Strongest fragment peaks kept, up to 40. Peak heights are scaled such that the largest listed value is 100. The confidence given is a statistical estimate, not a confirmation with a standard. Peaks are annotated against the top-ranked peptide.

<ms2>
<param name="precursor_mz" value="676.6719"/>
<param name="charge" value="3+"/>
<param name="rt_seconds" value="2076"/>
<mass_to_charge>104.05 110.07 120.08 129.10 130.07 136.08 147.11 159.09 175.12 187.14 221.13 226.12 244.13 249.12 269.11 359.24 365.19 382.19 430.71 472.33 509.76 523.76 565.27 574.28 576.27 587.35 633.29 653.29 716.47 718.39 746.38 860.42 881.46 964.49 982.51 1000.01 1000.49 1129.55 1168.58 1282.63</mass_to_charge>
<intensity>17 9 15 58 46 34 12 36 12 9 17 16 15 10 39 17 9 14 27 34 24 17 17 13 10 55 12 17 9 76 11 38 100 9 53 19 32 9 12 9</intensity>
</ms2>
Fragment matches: 175.12 (y(1) +R); 359.24 (y(3) +IA); 472.33 (y(4) +I); 587.35 (y(5) +D); 718.39 (y(6) +M); 881.46 (y(7) +Y); 982.51 (y(8) +T); 1168.58 (y(9) +W); 1282.63 (y(10) +N); 269.11 (b(2) +MH); 382.19 (b(3) +L); 576.27 (b(5) +GH); 633.29 (b(6) +G); 746.38 (b(7) +L); 860.42 (b(8) +N); 430.71 (b(8)^2+); 523.76 (b(9)^2+ +W); 574.28 (b(10)^2+ +T); 964.49 (y(8)-18); 565.27 (b(10)-18^2+); 365.19 (int LGHG); 104.05 (M immonium); 110.07 (H immonium); 136.08 (Y immonium); 159.09 (W immonium)
First choice: MHLGHGLNWTYMDIIAR - 0.99
Mods: none | Calculated mass: 2026.9870 Da | Precursor error: +3.4 ppm | Cleavages seen: 13 of 16 | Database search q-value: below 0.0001 | Species: Methanococcus maripaludis

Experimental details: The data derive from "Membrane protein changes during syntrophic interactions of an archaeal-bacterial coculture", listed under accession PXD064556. Organisms in this study: Nitratidesulfovibrio vulgaris str. Hildenborough and Methanococcus maripaludis S2. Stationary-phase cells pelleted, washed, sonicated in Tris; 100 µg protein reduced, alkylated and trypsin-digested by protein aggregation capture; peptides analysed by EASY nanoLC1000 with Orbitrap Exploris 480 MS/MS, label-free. Proteolytic enzyme: trypsin. Which instrument and fragmentation? Orbitrap Exploris 480 and HCD.